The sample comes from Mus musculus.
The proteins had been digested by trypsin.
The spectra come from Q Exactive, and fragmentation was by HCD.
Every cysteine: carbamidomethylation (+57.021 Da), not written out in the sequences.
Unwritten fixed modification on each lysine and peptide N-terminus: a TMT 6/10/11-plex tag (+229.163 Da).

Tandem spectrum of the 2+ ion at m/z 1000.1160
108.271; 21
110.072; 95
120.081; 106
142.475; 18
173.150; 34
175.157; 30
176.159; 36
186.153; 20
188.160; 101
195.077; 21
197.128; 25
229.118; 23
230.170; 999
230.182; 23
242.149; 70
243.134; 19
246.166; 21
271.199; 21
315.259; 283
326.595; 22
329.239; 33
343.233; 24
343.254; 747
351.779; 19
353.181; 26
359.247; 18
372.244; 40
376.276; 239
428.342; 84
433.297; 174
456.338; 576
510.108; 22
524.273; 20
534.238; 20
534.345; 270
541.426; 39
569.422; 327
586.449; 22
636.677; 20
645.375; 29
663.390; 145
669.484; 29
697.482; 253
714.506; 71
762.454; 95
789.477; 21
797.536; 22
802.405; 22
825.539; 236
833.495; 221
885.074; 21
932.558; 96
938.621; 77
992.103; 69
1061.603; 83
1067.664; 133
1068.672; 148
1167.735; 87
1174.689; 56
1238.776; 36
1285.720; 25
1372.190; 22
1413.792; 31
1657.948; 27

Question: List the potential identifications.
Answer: LLLQQLEVAVETGK
Probability: 99%

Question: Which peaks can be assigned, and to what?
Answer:
* 230.170 = intact tag
* 343.254 = b1+
* 456.338 = b2+
* 569.422 = b3+
* 315.259 = a1+
* 534.345 = y3+
* 697.482 = b4+
* 376.276 = y1+
* 825.539 = b5+
* 833.495 = y6+
* 433.297 = y2+
* 1068.672 = b7+ isotope
* 663.390 = y4+
* 1067.664 = b7+
* 932.558 = y7+
* 762.454 = y5+
* 428.342 = a2+
* 1061.603 = y8+
* 938.621 = b6+
* 242.149 = int LQ
* 1174.689 = y9+
* 541.426 = a3+
* 645.375 = y4-H2O+
* 669.484 = a4+
* 1285.720 = y10-NH3+
* 229.118 = int EV
* 243.134 = int LE
* 359.247 = y1-NH3+

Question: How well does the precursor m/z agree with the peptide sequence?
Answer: The error is +2.2 ppm relative to the theoretical m/z of 1000.1138.